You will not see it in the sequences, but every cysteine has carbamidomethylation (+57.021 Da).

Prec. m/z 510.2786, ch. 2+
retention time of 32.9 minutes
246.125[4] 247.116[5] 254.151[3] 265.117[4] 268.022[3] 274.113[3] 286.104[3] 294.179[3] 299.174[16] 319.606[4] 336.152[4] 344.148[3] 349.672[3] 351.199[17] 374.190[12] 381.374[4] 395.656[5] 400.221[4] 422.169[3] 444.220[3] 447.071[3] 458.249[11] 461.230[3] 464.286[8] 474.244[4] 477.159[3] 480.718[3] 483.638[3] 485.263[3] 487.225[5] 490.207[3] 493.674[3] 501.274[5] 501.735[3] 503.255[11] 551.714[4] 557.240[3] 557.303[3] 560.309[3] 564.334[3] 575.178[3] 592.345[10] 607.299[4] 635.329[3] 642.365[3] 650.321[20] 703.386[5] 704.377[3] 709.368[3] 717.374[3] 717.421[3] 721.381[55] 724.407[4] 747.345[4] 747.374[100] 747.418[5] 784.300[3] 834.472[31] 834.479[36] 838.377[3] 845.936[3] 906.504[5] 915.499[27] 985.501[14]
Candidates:
* NALQ[Deamidated]QIGFK	firm, 99%
Elemental formula: C46H74N12O14
Monoisotopic mass: 1018.5447 Da
Precursor error: -2.1 ppm
Share of listed intensity explained: 27%
Backbone bonds with an ion: 6 of 8
From protein: Chemotaxis receiver domain protein cheYII (CCNA_00446, A0A0H3C4P3)
Observed mass: 1018.543 Da
Order not shown by the fragments: N1-A2, F8-K9
Assigned peaks:
721.381 → y6
834.472 → y7
351.199 → y3
299.174 → b3
592.345 → y5
464.286 → y4
501.274 → precursor-H2O^2
294.179 → y2

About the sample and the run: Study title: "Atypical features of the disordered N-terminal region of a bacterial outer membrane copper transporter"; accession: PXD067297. Source species: Caulobacter vibrioides NA1000. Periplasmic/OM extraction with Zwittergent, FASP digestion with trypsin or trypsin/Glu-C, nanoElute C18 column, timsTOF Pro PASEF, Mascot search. Conditions of this sample: strain: NA1000; medium: PYE. The digesting enzyme was trypsin. Acquisition was done on timsTOF Pro.